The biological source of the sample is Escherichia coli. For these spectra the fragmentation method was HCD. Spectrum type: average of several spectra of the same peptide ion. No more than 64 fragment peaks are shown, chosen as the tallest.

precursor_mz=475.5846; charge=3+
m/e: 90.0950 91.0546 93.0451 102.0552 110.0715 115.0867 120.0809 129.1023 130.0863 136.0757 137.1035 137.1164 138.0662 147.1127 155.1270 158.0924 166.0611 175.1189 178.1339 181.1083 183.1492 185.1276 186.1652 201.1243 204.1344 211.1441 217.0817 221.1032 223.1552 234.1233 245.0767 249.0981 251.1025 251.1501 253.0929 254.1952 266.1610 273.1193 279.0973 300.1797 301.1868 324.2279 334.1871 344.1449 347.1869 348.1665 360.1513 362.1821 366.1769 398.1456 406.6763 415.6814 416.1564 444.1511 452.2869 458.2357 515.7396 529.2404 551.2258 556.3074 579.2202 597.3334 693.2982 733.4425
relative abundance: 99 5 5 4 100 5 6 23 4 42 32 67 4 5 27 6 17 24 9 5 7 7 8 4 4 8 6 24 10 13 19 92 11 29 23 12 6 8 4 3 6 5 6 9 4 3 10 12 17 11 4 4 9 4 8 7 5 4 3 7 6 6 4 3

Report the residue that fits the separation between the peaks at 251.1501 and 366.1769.
It works out to 115.0268, which fits aspartate (D) (residue mass 115.0269).

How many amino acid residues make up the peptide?
11 residues long.

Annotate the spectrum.
y1 155.1270, y2 254.1952, y5 597.3334, y6 733.4425, b2 251.1501, b3 366.1769, b4 529.2404, y1-H2O 137.1164, b3-H2O 348.1665, a2 223.1552, int(DEV) 344.1449, int(HDY) 416.1564, int(HDYY) 579.2202, immonium E 102.0552, immonium H 110.0715, immonium Y 136.0757

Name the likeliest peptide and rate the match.
* LHDYYK[Label:13C(6)15N(2)]DEVVK[Label:13C(6)15N(2)] (prob. 99%)

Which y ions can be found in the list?
y1, y2, y5 and y6.

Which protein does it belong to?
Large ribosomal subunit protein uL5 (rplE, P62399), residues 4 to 14.

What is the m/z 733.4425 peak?
m/z 733.4425 corresponds to y6, i.e. the last 6 residues (KDEVVK), charge 1+.